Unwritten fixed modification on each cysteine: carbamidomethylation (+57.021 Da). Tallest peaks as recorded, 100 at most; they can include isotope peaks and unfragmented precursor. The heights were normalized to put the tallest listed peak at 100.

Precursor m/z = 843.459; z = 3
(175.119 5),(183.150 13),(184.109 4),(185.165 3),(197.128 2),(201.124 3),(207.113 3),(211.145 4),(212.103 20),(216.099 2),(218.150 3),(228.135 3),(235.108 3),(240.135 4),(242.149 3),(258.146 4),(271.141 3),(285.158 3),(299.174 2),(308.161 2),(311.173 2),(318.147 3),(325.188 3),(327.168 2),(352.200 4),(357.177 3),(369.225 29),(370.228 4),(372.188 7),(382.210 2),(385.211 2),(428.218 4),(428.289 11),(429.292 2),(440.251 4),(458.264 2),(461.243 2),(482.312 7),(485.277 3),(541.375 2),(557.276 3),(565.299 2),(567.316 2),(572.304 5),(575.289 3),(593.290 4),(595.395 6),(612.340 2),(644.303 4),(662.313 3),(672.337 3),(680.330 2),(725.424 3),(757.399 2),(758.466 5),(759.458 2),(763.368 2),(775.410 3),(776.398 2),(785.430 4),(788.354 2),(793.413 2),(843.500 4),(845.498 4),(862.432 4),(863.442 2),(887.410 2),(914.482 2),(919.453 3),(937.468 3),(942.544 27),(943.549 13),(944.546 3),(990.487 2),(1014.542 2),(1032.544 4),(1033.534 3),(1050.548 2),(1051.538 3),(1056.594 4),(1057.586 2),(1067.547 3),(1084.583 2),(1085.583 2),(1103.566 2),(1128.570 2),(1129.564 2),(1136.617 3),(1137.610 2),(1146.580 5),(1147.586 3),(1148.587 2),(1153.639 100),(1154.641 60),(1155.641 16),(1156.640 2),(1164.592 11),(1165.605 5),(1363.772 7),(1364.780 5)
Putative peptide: FSTSGLSISGLNPLPNPSYLLPPR isolated at M+1
Posterior probability: 90%
Modifications: none | Molecular formula: C116H183N29O34 | Intensity explained: 79% | From protein: Alpha-internexin (INA, Q16352) | Taxon: Homo sapiens | Precursor neutral mass: 2527.355 Da (M+1 peak) | Order taken from the database: F1-S2, T3-L6, S9-G10, P13-L14
Peak labels:
175.119 y1
183.150 PL-CO internal
184.109 NP-CO internal
201.124 LS internal
207.113 a2
211.145 PL internal
212.103 NP internal
228.135 LN internal
235.108 b2
240.135 SGL-H2O internal
258.146 SGL internal
285.158 GLN internal
308.161 a3
318.147 b3-H2O
325.188 LNP internal
352.200 y3-NH3
369.225 y3
370.228 y3 iso1
372.188 SGLN internal
382.210 GLNP internal
461.243 PSYL internal
482.312 y4
565.299 a6
575.289 b6-H2O
593.290 b6
595.395 y5
662.313 b7-H2O
672.337 PNPSYL internal
680.330 b7
758.466 y6
775.410 b8-H2O
793.413 b8
845.498 y7
862.432 b9-H2O
863.442 b9-H2O iso1
919.453 b10-H2O
937.468 b10
942.544 y8
943.549 y8 iso1
944.546 y8 iso2
1032.544 b11-H2O
1050.548 b11
1056.594 y9
1136.617 y10-NH3
1137.610 y10-NH3 iso1
1146.580 b12-H2O
1147.586 b12-H2O iso1
1148.587 b12-H2O iso2
1153.639 y10
1154.641 y10 iso1
1155.641 y10 iso2
1156.640 y10 iso3
1164.592 b12
1165.605 b12 iso1
1363.772 y12
1364.780 y12 iso1

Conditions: Taxonomy: Homo sapiens. Sample conditions: material: cell line; strain: CAOV3. The digesting enzyme was trypsin. Which fragmentation method? HCD.